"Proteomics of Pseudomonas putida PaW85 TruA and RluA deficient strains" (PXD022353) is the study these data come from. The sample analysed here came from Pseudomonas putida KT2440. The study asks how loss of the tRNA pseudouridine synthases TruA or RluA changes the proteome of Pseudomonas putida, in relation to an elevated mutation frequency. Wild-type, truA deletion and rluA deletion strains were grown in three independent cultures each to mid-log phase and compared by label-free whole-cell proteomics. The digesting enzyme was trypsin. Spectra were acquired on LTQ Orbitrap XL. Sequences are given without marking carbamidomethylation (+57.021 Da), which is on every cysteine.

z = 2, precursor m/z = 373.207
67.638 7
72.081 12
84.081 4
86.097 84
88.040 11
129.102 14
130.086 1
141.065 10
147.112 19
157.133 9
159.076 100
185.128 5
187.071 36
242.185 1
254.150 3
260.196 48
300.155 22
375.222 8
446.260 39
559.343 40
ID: DALADLK - 0.98
Cleavages seen: 5 of 6
Species: Pseudomonas putida
Precursor neutral mass: 744.399 Da
Interpreted peaks:
- 84.08: imm K-NH3
- 86.10: imm L/I
- 88.04: a1
- 129.10: y1-H2O
- 130.09: y1-NH3
- 147.11: y1
- 157.13: int(AL-CO)
- 159.08: a2
- 185.13: int(AL)
- 187.07: b2
- 242.19: y2-H2O
- 260.20: y2
- 300.16: b3
- 375.22: y3
- 446.26: y4
- 559.34: y5